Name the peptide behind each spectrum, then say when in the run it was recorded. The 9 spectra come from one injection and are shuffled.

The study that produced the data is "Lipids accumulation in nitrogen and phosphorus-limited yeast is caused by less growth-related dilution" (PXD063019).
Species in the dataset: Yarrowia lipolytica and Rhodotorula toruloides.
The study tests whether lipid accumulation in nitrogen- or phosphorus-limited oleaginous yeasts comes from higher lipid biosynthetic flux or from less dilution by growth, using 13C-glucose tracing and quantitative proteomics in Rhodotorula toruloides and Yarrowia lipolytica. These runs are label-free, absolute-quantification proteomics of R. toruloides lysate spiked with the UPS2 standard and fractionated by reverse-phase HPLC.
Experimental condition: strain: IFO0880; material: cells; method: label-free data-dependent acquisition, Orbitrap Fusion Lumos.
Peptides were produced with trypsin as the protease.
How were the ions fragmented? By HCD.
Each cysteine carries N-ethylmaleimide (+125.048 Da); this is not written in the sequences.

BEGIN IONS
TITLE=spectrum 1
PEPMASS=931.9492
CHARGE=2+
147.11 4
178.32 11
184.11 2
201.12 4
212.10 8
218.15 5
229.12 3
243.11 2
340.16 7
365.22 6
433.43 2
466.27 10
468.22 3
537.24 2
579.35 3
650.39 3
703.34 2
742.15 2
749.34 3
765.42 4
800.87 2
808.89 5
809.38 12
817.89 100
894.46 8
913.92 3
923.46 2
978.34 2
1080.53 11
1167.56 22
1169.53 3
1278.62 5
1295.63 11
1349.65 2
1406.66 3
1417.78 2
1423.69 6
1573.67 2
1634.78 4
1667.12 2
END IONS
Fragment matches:
y1 +K	147.11
y2 +A	218.15
y3 +F	365.22
y4 +T	466.27
y5 +I	579.35
y6 +A	650.39
y7 +D	765.42
y8 +E	894.46
y9 +W	1080.53
y10 +S	1167.56
y11 +Q	1295.63
y12 +Q	1423.69
y14 +PN	1634.78
y14++	817.89
b2 +VE	229.12
y11-NH3	1278.62
y12-NH3	1406.66
y12-H2O++	703.34
y14-H2O++	808.89
y14-NH3++	809.38
a2	201.12
int PN-CO	184.11
int PN	212.10
int NQ	243.11
int PNQ	340.16
int PNQQ	468.22
Assignment: VEPNQQSWEDAITFAK
Certainty: confident
Alternative assignments: none close
RT: 68.9 min

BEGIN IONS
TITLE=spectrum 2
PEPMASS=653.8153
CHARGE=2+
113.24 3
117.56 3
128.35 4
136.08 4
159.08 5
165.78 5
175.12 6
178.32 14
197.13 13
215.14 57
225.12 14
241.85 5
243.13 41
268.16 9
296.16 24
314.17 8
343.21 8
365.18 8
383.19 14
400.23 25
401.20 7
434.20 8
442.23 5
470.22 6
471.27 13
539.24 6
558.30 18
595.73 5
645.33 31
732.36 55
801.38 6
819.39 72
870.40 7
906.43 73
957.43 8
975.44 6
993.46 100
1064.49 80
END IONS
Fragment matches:
y1 +R	175.12
y3 +PA	343.21
y4 +G	400.23
y5 +A	471.27
y6 +S	558.30
y7 +S	645.33
y8 +S	732.36
y9 +S	819.39
y10 +S	906.43
y11 +S	993.46
y12 +A	1064.49
b2 +EL	243.13
b3 +A	314.17
b4 +S	401.20
y9-H2O	801.38
y11-H2O	975.44
b2-H2O	225.12
b3-H2O	296.16
b4-H2O	383.19
b5-H2O	470.22
a2	215.14
int AS	159.08
Assignment: ELASSSSSSAGPAR
Certainty: confident
Alternative assignments: none close
RT: 17.6 min

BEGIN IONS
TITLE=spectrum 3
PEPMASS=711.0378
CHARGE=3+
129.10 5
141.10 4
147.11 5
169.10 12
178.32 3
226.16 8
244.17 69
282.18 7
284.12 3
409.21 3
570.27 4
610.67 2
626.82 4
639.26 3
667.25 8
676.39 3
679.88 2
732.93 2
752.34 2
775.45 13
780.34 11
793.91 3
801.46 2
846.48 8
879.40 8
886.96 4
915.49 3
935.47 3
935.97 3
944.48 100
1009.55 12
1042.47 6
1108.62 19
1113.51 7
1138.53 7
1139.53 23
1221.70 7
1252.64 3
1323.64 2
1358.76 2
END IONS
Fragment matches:
y1 +K	147.11
y2 +P	244.17
y12++	676.39
y13++ +I	732.93
y14++ +H	801.46
y15++ +C	915.49
b5	667.25
b6 +I	780.34
b7 +V	879.40
b8 +Y	1042.47
b9 +A	1113.51
b11 +PL	1323.64
b15++	886.96
b16++ +D	944.48
y1-H2O	129.10
y2-H2O	226.16
b3-H2O	284.12
b16-H2O++	935.47
b16-NH3++	935.97
a5	639.26
a6	752.34
int AP-CO	141.10
int AP	169.10
int APL	282.18
int PPVD	409.21
Assignment: DSVCHIVYAPLRPPVDPK
Certainty: confident
Alternative assignments: none close
RT: 67.9 min

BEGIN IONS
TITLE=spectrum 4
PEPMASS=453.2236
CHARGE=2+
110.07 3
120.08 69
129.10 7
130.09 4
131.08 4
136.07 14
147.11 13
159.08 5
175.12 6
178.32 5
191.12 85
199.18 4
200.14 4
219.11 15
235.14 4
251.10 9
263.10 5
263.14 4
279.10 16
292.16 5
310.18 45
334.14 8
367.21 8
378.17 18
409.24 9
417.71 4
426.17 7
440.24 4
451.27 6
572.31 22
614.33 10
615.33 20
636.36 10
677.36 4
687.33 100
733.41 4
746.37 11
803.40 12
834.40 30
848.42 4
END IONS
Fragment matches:
y1 +K	147.11
y2 +Y	310.18
y3 +V	409.24
y4 +Y	572.31
y5 +D	687.33
y6 +F	834.40
y6++	417.71
b2 +AF	219.11
b3 +D	334.14
y1-H2O	129.10
y1-NH3	130.09
y2-H2O	292.16
a2	191.12
int YV-CO	235.14
int DY-CO	251.10
int FD	263.10
int YV	263.14
int DY	279.10
int DYV	378.17
int FDY	426.17
imm F	120.08
imm Y	136.07
Assignment: AFDYVYK
Certainty: confident
Alternative assignments: none close
RT: 42.2 min

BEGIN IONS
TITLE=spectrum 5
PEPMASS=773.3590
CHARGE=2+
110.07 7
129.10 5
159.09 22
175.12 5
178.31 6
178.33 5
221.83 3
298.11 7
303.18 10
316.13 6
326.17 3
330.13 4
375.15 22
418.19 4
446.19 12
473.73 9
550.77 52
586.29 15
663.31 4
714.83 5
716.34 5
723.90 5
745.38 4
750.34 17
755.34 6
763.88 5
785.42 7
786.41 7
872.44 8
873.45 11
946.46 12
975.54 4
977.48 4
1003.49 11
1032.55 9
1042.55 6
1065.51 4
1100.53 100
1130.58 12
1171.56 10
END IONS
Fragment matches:
y1 +R	175.12
y3 +GA	303.18
y7	663.31
y8 +S	750.34
y10 +PV	946.46
y10++	473.73
y11 +G	1003.49
y12 +P	1100.53
y12++	550.77
y13 +A	1171.56
y13++	586.29
b3 +MGW	375.15
b4 +A	446.19
a4	418.19
imm W	159.09
Assignment: MGWAPGPVSSSADGAR
Certainty: confident
Alternative assignments: none close
RT: 48.3 min

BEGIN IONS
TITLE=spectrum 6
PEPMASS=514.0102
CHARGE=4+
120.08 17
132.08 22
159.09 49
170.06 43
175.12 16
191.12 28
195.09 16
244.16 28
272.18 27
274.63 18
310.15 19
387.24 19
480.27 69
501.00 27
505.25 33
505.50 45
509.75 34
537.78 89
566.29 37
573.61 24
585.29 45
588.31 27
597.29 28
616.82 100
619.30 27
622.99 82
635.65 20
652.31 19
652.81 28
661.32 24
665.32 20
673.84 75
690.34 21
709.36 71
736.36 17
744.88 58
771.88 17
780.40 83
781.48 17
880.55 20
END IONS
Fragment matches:
y1 +R	175.12
y6++	387.24
y8++ +AD	480.27
y9++ +D	537.78
y10++ +T	588.31
y11++ +G	616.82
y12++ +N	673.84
y13++ +A	709.36
y14++ +A	744.88
y15++ +A	780.40
y16+++ +H	566.29
y17+++ +G	585.29
y18+++ +L	622.99
y12-NH3++	665.32
y14-NH3++	736.36
y15-NH3++	771.88
a2	272.18
parent-NH3++++	509.75
int GH	195.09
imm W	159.09
Assignment: WLGHAAANGTDADRETIVR
Certainty: confident
Alternative assignments: none close
RT: 38.1 min

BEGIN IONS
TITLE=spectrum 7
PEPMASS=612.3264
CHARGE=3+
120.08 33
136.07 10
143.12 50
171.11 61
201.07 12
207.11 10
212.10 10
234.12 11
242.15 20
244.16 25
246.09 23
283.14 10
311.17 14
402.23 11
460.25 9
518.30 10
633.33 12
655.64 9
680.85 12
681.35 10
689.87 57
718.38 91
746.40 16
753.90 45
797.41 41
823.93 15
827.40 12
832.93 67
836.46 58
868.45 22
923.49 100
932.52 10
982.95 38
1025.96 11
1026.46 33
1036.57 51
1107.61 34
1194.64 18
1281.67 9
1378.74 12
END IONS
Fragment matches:
y2 +PK	244.16
y4 +SA	402.23
y8	836.46
y9 +S	923.49
y10 +I	1036.57
y11 +A	1107.61
y12 +S	1194.64
y13 +S	1281.67
y14 +P	1378.74
y14++	689.87
y15++ +G	718.38
y16++ +A	753.90
y17++ +S	797.41
y18++ +A	832.93
y19++ +A	868.45
b2 +VA	171.11
b3 +A	242.15
y18-H2O++	823.93
b4-H2O	311.17
a2	143.12
Assignment: VAASAGPSSAISPSHLSAPK
Certainty: confident
Alternative assignments: none close
RT: 41.0 min

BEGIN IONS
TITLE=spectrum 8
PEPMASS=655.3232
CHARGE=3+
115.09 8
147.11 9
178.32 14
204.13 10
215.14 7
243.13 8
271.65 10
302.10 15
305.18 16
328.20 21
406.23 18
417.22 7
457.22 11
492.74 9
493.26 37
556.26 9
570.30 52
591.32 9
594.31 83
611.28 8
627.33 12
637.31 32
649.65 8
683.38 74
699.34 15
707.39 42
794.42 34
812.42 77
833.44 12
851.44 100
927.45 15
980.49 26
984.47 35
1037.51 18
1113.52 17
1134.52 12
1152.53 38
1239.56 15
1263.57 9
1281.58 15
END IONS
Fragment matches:
y1 +K	147.11
y2 +G	204.13
y3 +T	305.18
y4 +T	406.23
y5 +S	493.26
y6 +T	594.31
y7 +L	707.39
y8 +S	794.42
y9 +G	851.44
y10 +E	980.49
y11 +G	1037.51
y12 +D	1152.53
y13 +E	1281.58
b4	457.22
b5 +L	570.30
b6 +L	683.38
b7 +E	812.42
b8 +D	927.45
b9 +G	984.47
b9++	492.74
b10 +E	1113.52
y9-H2O	833.44
y9-H2O++	417.22
y12-H2O	1134.52
y13-H2O	1263.57
b12-H2O	1239.56
parent-NH3+++	649.65
int LT	215.14
int EL	243.13
int EDG	302.10
Assignment: GNRELLEDGEGSLTSTTGK
Certainty: confident
Alternative assignments: none close
RT: 41.6 min

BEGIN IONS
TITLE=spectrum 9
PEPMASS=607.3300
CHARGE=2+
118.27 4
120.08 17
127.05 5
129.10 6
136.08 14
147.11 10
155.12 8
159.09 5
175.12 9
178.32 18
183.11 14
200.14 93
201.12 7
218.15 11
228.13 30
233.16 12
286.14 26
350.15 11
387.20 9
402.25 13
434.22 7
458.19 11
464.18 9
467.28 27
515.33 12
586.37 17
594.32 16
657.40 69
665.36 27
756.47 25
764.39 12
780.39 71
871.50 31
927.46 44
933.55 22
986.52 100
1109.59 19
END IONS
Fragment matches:
y1 +R	175.12
y3 +VQ	402.25
y4 +I	515.33
y5 +A	586.37
y6 +A	657.40
y7 +V	756.47
y8 +D	871.50
y9 +D	986.52
b2 +NL	228.13
b4 +DD	458.19
a2	200.14
Assignment: NLDDVAAIVQR
Certainty: confident
Alternative assignments: none close
Looks chimeric with: GDLFDAYNVAK, 2+, precursor 606.80. Ions: y1 147.11, y2 218.15, b3 286.14, y5 594.32, y6 665.36, y7 780.39, y8 927.46
RT: 60.1 min